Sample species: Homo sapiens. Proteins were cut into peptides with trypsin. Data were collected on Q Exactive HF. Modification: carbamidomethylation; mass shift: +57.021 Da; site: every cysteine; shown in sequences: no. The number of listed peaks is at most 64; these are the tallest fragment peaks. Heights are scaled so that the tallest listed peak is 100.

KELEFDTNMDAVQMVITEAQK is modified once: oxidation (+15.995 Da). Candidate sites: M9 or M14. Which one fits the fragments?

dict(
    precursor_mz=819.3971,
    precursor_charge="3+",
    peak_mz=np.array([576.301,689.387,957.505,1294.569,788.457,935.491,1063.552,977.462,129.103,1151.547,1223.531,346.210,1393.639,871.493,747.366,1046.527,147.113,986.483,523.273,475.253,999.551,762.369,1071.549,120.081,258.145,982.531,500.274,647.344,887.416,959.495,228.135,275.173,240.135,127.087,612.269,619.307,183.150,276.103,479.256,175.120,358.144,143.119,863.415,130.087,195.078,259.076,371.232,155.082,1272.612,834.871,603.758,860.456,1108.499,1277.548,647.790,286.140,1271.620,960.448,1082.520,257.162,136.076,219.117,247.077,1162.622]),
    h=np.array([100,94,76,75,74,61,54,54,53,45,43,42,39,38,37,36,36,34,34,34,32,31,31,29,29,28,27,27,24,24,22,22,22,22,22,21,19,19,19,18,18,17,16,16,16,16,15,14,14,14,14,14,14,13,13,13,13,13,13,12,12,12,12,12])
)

KELEFDTNMDAVQM(ox)VITEAQK, with M14 as the site. With the modification on M14 there is a fit to y8 at 935.491, y9 at 1063.552 and b11 at 1294.569; with it on M9 there is not.

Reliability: firm, 99%
Interpreted peaks: 120.08: immonium F; 129.10: y1-H2O; 130.09: y1-NH3; 147.11: y1; 228.14: int(VQ); 240.14: b2-H2O; 247.08: int(MD); 257.16: y2-H2O; 258.15: b2; 275.17: y2; 276.10: int(QM(ox)); 286.14: int(DAV); 346.21: y3; 371.23: b3; 475.25: y4; 500.27: b4; 523.27: y9-H2O++; 576.30: y5; 603.76: b10-NH3++; 612.27: b10++; 647.34: b5; 647.79: b11++; 689.39: y6; 762.37: b6; 788.46: y7; 834.87: b14++; 863.42: b7; 871.49: y8-CH4SO; 935.49: y8; 977.46: b8; 999.55: y9-CH4SO; 1046.53: y9-NH3; 1063.55: y9; 1108.50: b9; 1162.62: y10; 1223.53: b10; 1277.55: b11-NH3; 1294.57: b11; 1393.64: b12